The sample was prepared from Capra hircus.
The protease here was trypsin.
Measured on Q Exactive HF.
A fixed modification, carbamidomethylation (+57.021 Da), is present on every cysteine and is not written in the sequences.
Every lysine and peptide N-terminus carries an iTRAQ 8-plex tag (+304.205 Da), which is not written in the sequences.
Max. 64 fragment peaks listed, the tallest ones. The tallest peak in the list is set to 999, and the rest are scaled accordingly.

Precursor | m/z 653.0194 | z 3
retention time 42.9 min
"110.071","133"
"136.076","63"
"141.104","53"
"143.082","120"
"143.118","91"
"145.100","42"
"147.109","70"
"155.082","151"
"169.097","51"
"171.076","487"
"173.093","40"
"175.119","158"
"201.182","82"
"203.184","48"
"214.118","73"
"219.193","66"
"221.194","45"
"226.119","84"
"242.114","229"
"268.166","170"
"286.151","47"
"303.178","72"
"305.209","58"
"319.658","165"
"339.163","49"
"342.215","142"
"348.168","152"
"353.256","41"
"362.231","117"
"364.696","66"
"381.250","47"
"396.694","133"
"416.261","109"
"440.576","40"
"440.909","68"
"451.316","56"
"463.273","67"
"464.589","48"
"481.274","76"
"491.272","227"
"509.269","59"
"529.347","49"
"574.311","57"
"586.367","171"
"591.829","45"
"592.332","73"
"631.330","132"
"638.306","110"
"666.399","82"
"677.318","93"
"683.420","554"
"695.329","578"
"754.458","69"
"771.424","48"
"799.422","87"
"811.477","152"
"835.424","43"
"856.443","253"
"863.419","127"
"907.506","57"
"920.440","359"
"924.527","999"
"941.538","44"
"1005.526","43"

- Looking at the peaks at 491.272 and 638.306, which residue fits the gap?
  The residue matching the gap of 147.034 is methionine (M) with oxidation, residue mass 147.035.

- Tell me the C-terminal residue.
  R (arginine).

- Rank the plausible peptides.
  GEM(+15.99)GPAGIP(+15.99)GAPGLLGAR
Assignment confidence: 0.90

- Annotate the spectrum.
  * 175.119 = y1
* 303.178 = y3
* 416.261 = y4
* 529.347 = y5
* 586.367 = y6
* 683.420 = y7
* 342.215 = y7(2+)
* 754.458 = y8
* 811.477 = y9
* 924.527 = y10
* 362.231 = b1
* 491.272 = b2
* 638.306 = b3
* 695.329 = b4
* 863.419 = b6
* 920.440 = b7
* 286.151 = y3-NH3
* 666.399 = y7-NH3
* 907.506 = y10-NH3
* 574.311 = b3-CH4SO
* 631.330 = b4-CH4SO
* 677.318 = b4-H2O
* 799.422 = b6-CH4SO
* 856.443 = b7-CH4SO
* 463.273 = a2
* 835.424 = a6
* 143.082 = P(+15.99)G-CO internal
* 155.082 = GP internal
* 169.097 = PA internal
* 171.076 = P(+15.99)G internal
* 226.119 = GPA internal
* 242.114 = P(+15.99)GA internal
* 268.166 = PGL internal
* 381.250 = PGLL internal
* 509.269 = PAGIP(+15.99)G internal

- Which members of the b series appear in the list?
  b1, b2, b3, b4, b6 and b7.

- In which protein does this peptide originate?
  Collagen type III alpha 1 chain (A0A8C2PK95), residues 397 to 414; the same sequence is also encoded elsewhere (other genes: 1).

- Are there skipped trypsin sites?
  The peptide contains none.

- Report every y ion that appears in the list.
  y1, y3, y4, y5, y6, y7, y8, y9 and y10.